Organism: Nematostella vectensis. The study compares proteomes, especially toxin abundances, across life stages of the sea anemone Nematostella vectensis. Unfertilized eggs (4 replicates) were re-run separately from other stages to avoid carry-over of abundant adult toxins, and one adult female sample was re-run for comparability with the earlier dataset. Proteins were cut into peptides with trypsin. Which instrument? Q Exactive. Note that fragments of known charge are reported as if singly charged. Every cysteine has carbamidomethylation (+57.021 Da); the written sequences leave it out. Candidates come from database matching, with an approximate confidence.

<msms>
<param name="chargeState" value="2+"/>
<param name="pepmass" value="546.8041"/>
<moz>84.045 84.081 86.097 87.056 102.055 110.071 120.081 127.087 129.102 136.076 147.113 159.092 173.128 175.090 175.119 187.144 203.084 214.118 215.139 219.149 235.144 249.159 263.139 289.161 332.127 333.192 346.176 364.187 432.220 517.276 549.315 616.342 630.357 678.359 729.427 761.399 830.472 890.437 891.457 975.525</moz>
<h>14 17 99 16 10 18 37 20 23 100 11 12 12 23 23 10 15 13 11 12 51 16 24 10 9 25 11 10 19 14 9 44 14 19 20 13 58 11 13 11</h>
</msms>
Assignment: VYTLALAGER
Confidence: high, 99%
Not ruled out: nothing close
Chemical formula: C49H81N13O15
Calculated mass: 1091.5975 Da
Precursor error: -3.5 ppm
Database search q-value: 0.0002
Source protein: Mitotic checkpoint protein BUB3 (NEMVEDRAFT_v1g226653, A7RYP7)
Precursor neutral mass: 1091.594 Da
Order not shown by the fragments: V1-Y2, A5-L6, A7-E9
Peak identities: 84.045 immonium E-H2O, 86.097 immonium L/I, 102.055 immonium E, 136.076 immonium Y, 175.119 y1, 187.144 internal-TL-CO, 215.139 internal-TL, 235.144 a2, 263.139 b2, 346.176 b3-H2O, 364.187 b3, 432.220 y4, 616.342 y6, 729.427 y7, 830.472 y8, 975.525 y9-H2O